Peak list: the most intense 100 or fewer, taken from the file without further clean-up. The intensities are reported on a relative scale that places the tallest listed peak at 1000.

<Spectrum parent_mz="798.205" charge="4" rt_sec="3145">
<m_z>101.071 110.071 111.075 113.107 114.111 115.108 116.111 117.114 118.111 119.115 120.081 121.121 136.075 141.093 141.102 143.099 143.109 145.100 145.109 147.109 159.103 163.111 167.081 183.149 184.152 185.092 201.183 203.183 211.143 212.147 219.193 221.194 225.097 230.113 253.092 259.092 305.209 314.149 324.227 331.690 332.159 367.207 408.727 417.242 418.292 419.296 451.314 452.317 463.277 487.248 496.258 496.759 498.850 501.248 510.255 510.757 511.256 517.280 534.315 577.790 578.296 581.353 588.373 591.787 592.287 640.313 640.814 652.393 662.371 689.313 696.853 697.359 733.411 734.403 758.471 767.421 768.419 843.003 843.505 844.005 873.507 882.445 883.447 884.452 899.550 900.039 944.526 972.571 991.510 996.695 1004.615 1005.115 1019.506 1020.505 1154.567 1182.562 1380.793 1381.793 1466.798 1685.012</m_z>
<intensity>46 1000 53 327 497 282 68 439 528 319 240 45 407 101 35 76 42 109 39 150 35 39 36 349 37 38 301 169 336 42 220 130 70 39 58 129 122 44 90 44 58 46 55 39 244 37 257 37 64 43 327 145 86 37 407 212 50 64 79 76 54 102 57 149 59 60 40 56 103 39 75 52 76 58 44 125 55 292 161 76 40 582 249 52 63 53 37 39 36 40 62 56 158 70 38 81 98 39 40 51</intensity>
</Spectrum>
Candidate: (+304.21)-LYADDHYPILPSFLEDLK(+304.21)K(+304.21) - very high, 99%
Modified residues: an iTRAQ 8-plex tag on the N-terminus, an iTRAQ 8-plex tag on K18 and an iTRAQ 8-plex tag on K19
Formula: C129[13C]21H233N32[15N]3O40
Cleavages seen: 12 of 18
Precursor neutral mass: 3188.791 Da
What each peak is:
- imm. H, 110.071
- imm. H isotope, 111.075
- tag reporter, 113.107
- tag reporter, 114.111
- tag reporter, 115.108
- tag reporter, 116.111
- tag reporter, 117.114
- tag reporter, 118.111
- tag reporter, 119.115
- tag reporter, 121.121
- imm. Y, 136.075
- internal PS-H2O, 167.081
- internal PI-CO, 183.149
- internal PI-CO isotope, 184.152
- internal PS, 185.092
- internal PI, 211.143
- internal PI isotope, 212.147
- internal DH-CO, 225.097
- internal DH, 253.092
- intact tag, 305.209
- internal PSF-H2O, 314.149
- internal PIL, 324.227
- internal PSF, 332.159
- b1, 418.292
- b1 isotope, 419.296
- y1, 451.314
- y1 isotope, 452.317
- y3++, 498.850
- b6-H2O++, 501.248
- b6++, 510.255
- b6++ isotope, 510.757
- b6++ 2nd isotope, 511.256
- b2, 581.353
- b7++, 591.787
- b7++ isotope, 592.287
- b8++, 640.313
- b8++ isotope, 640.814
- b3, 652.393
- internal PSFLED, 689.313
- b9++, 696.853
- b9++ isotope, 697.359
- b4, 767.421
- b4 isotope, 768.419
- y9++, 843.003
- y9++ isotope, 843.505
- y9++ 2nd isotope, 844.005
- b5, 882.445
- b5 isotope, 883.447
- b5 2nd isotope, 884.452
- y10++, 899.550
- a6, 991.510
- y3, 996.695
- y12++, 1004.615
- y12++ isotope, 1005.115
- b6, 1019.506
- b6 isotope, 1020.505
- a7, 1154.567
- b7, 1182.562
- y9, 1685.012

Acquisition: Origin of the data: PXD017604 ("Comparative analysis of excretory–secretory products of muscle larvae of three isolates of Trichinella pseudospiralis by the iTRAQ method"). The sample is from Trichinella pseudospiralis. The sample: material: excretory-secretory products of muscle larvae; time: muscle larva stage; isolates mixed: USA, Australia, Russia (2 channels each). Proteolytic enzyme: trypsin. Measurements were performed with Q Exactive as the instrument.